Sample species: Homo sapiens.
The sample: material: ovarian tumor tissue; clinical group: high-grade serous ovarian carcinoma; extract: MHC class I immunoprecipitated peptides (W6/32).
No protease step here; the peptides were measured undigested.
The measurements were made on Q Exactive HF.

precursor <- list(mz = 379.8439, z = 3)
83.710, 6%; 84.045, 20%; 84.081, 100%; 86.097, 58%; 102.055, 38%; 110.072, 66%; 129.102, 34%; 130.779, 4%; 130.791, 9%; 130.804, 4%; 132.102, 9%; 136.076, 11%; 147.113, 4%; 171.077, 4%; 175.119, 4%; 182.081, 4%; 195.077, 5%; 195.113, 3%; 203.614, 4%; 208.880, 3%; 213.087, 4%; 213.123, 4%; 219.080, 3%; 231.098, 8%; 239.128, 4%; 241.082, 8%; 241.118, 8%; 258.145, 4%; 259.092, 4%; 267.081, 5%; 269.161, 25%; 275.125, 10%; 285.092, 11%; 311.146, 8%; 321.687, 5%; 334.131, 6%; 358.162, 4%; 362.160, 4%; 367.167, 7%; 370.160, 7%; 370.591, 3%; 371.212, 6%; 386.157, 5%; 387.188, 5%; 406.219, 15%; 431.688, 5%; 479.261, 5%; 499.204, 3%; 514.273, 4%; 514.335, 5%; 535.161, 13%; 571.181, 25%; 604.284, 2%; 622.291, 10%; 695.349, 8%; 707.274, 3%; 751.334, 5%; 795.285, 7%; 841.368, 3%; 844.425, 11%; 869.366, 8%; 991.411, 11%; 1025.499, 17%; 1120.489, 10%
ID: KEEESEHHL, probability 99%
Monoisotopic mass: 1136.5098 Da; Error: +0.0 ppm; Explained intensity: 58%; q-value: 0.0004; Measured neutral mass: 1136.510 Da; Order not shown by the fragments: K1-E2, S5-E6
Peaks accounted for:
84.081  imm(K-17)
110.072  imm(H)
86.097  imm(L/I)
102.055  imm(E)
269.161  y2
84.045  imm(E-18)
406.219  y3
991.411  y8-18
622.291  y5
132.102  y1
869.366  b7
241.118  b2-17
370.160  b3-17
367.167  y6-18^2+
387.188  b3
751.334  y6
431.688  y7-18^2+
258.145  b2
203.614  y3^2+
499.204  b4-17
841.368  a7
604.284  y5-18